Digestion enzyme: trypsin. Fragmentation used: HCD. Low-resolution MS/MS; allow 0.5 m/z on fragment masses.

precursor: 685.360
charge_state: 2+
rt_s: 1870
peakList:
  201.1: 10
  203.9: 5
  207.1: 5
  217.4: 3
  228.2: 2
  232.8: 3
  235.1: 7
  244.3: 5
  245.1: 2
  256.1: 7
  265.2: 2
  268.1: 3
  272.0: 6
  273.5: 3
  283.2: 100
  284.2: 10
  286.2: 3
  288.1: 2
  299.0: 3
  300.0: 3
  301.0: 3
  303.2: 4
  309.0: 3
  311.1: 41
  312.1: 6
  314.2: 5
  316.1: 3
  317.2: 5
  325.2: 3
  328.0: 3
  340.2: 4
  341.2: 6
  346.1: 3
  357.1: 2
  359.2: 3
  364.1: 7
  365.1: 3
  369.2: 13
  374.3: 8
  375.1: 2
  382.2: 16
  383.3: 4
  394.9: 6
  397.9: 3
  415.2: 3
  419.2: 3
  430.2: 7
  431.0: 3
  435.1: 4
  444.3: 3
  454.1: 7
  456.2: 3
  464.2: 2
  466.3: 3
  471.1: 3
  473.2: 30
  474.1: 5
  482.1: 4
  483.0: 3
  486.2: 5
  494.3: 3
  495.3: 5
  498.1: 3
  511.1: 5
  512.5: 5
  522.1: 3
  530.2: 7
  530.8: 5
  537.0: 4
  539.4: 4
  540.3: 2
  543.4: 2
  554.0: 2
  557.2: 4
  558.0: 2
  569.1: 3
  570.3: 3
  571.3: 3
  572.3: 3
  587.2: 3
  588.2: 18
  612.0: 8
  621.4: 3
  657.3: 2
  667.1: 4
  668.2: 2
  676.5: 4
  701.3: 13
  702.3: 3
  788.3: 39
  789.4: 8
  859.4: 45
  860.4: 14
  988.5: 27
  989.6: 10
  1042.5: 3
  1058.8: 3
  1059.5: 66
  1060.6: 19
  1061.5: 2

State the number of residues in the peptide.
A total of 12 residues.

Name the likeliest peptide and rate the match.
FYAEASIDVAKR (firm)

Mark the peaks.
m/z 283.2: a_2
m/z 1059.5: y_10
m/z 859.4: y_8
m/z 311.1: b_2
m/z 788.3: y_7
m/z 473.2: y_4
m/z 988.5: y_9
m/z 1060.6: y_10 isotope
m/z 588.2: y_5
m/z 382.2: b_3
m/z 860.4: y_8 isotope
m/z 701.3: y_6
m/z 989.6: y_9 isotope
m/z 789.4: y_7 isotope
m/z 364.1: b_3-H2O
m/z 474.1: y_4 isotope
m/z 511.1: b_4
m/z 383.3: b_3 isotope
m/z 303.2: y_2
m/z 570.3: y_5-H2O
m/z 702.3: y_6 isotope
m/z 1042.5: y_10-NH3
m/z 365.1: b_3-H2O isotope
m/z 456.2: y_4-NH3

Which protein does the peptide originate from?
Biofilm-surface layer protein A (bslA, P71014), residues 159 to 170.